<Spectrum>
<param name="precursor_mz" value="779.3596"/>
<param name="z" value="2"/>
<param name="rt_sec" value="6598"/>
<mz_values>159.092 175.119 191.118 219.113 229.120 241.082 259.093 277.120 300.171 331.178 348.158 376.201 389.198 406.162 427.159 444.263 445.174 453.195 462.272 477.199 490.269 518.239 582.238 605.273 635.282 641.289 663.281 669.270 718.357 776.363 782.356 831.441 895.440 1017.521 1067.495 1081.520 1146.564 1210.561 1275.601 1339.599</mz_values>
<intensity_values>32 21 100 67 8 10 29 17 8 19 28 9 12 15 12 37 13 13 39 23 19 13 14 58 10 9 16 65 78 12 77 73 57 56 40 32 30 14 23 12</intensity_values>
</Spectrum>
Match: AFEEWLLSEMM[+15.9949]R
ID confidence: about even
Could also be: AFEEWLLSEM[+15.9949]MR, about even
The fragments leave the site open.
Observed mass: 1556.705 Da
Explained peaks (best match): 159.092 -> Imm-W, 175.119 -> y1, 191.118 -> a2, 219.113 -> b2, 241.082 -> int EE-H2O, 259.093 -> int EE, 277.120 -> int FE, 300.171 -> int WL, 348.158 -> b3, 389.198 -> y3-CH4SO, 406.162 -> int FEE, 427.159 -> int EEW-H2O, 445.174 -> int EEW, 453.195 -> y3, 477.199 -> b4, 518.239 -> y4-CH4SO, 582.238 -> y4, 605.273 -> y5-CH4SO, 635.282 -> a5, 663.281 -> b5, 669.270 -> y5, 718.357 -> y6-CH4SO, 776.363 -> b6, 782.356 -> y6, 831.441 -> y7-CH4SO, 895.440 -> y7, 1017.521 -> y8-CH4SO, 1081.520 -> y8, 1146.564 -> y9-CH4SO, 1210.561 -> y9, 1275.601 -> y10-CH4SO, 1339.599 -> y10

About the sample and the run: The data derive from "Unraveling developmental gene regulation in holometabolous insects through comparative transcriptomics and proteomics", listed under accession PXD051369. Sample species: Bombyx mori. Experimental condition: material: whole animal; time: pupa, day 3 post-pupation; stage: pupa. The peptides come from proteins digested with trypsin. Instrument: Orbitrap Exploris 480; fragmentation: HCD.